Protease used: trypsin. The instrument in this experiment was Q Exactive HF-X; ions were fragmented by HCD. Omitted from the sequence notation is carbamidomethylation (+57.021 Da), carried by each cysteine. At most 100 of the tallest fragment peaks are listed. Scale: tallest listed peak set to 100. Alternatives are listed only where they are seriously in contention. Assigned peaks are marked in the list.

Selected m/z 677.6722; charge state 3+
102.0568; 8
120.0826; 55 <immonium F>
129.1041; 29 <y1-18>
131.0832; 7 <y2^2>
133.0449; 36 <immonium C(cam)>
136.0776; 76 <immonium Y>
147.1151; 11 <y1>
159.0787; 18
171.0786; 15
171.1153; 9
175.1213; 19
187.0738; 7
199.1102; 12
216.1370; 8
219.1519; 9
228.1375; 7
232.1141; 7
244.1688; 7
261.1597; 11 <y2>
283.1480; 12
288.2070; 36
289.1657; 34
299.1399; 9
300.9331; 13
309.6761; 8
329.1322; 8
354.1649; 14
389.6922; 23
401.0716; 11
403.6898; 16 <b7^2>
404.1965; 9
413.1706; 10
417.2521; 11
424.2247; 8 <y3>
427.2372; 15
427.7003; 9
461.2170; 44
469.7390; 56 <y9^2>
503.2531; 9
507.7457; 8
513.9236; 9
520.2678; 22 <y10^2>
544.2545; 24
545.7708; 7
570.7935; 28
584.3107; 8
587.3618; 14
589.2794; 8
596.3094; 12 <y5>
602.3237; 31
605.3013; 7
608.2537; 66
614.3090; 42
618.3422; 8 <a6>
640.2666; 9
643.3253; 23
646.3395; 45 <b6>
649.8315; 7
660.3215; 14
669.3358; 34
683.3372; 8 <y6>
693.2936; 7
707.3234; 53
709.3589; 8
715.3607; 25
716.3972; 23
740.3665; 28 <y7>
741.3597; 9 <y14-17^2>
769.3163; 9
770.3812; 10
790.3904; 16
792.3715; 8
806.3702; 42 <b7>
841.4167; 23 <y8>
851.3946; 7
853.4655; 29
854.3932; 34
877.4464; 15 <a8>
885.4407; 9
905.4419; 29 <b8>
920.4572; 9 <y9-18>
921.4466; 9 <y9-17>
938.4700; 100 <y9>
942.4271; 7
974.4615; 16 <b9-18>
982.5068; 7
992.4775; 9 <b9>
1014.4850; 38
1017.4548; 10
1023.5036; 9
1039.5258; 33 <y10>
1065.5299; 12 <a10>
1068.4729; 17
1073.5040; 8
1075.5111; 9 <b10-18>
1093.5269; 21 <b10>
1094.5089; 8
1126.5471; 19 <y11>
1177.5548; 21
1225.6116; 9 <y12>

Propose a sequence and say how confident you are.
FRGDGICVSTPTGSTAYNK
Confidence in the match: 0.90
Probable second peptide in the scan: TGESKVPEGEYFVM[+15.9949]GDNR (3+), giving b2 159.0787, y1 175.1213, y2 289.1657, y3 404.1965, y4 461.2170, b5 503.2531, b6 602.3237, y5 608.2537, y6 707.3234, y7 854.3932, b9 885.4407, b10 1014.4850, y8 1017.4548, b11 1177.5548